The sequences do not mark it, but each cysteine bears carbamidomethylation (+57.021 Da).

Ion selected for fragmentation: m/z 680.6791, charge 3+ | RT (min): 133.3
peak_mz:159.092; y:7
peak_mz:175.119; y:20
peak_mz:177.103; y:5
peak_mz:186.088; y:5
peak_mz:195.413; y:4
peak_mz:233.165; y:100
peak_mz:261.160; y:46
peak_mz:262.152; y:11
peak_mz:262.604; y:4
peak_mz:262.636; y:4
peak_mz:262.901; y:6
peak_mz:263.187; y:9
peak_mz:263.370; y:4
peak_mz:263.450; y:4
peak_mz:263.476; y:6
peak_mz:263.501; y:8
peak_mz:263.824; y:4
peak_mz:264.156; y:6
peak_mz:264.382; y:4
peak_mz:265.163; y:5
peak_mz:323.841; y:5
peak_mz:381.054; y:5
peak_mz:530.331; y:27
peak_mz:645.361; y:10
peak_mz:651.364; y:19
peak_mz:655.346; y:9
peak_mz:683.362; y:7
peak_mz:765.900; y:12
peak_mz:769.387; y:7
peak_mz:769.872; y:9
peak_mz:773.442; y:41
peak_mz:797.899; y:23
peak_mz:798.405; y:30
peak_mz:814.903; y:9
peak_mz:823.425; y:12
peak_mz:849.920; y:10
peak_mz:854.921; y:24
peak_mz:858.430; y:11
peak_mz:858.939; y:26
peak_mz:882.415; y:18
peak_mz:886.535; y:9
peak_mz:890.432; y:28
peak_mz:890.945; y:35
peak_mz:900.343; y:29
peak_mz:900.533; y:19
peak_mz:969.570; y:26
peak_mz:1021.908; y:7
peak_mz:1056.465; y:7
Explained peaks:
m/z 175.12: y_1
m/z 530.33: y_4
m/z 645.36: y_5
m/z 773.44: y_6
m/z 886.54: y_7
m/z 683.36: y_11++
m/z 769.39: y_13++
m/z 797.90: y_14++
m/z 854.92: y_15++
m/z 890.43: y_16++
m/z 261.16: b_2
m/z 969.57: y_8-CH4SO
m/z 651.36: y_11-CH4SO++
m/z 765.90: y_14-CH4SO++
m/z 233.17: a_2
m/z 186.09: internal-AN
m/z 798.41: y_14++ 13C
Interpretation: FLANGGDGFQM[Oxidation]IKDELLR
Confidence in the match: firm, 99%
PTMs: oxidation on M11
Monoisotopic mass: 2039.0146 Da
Precursor mass error: +0.4 ppm
From protein: 5'-nucleotidase (NT5E, P21589)
Measured neutral mass: 2039.015 Da

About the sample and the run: Sample from Homo sapiens. Experimental condition: strain: OVCAR5; material: exosomes from cell culture; health: epithelial ovarian cancer; method: Q Exactive LC-MS/MS. Fragmentation | HCD.